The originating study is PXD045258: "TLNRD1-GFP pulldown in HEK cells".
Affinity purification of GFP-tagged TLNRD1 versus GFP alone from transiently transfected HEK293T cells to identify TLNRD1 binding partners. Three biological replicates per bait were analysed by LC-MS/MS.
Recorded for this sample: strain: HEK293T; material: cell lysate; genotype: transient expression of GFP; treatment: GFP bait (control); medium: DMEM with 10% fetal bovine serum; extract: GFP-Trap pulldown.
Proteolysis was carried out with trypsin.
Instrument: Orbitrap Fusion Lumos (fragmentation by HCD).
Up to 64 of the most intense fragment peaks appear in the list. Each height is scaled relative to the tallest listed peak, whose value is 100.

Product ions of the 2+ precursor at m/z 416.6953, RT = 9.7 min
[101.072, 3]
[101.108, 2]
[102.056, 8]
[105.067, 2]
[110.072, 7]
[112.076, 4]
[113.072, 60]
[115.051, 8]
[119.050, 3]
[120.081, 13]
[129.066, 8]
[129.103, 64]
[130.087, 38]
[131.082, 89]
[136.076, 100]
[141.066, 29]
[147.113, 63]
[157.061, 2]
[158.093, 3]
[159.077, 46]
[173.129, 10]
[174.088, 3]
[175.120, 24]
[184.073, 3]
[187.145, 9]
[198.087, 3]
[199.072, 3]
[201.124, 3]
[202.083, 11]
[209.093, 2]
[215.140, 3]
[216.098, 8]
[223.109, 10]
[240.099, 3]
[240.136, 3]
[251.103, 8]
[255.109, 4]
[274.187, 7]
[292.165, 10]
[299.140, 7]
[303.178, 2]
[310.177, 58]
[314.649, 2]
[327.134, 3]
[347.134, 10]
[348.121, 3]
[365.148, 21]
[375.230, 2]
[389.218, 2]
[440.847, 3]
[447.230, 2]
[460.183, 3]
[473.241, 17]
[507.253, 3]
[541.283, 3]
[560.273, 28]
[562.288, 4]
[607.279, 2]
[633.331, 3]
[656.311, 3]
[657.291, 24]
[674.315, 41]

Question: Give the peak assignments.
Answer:
y1 147.113
y2 310.177
y3 473.241
y4 560.273
y5 674.315
b2 159.077
y1-H2O 129.103
y1-NH3 130.087
y2-H2O 292.165
y5-H2O 656.311
y5-NH3 657.291
b2-H2O 141.066
b3-H2O 255.109
a2 131.082
internal NS-CO 174.088
internal NS-H2O 184.073
internal TN-H2O 198.087
internal NS 202.083
internal TN 216.098
internal SY-CO 223.109
internal SY 251.103
internal YY-CO 299.140
internal YY 327.134
internal NSY-H2O 347.134
internal NSY 365.148
K immonium 101.108
Y immonium 136.076

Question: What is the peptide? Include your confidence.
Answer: GTNSYYK (confidence 99%)

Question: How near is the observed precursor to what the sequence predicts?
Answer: That is an error of -0.3 ppm, since the calculated m/z is 416.6954.

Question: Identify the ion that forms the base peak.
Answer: You are looking at Y immonium at m/z 136.076, which corresponds to the immonium ion of tyrosine.

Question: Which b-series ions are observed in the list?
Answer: b2.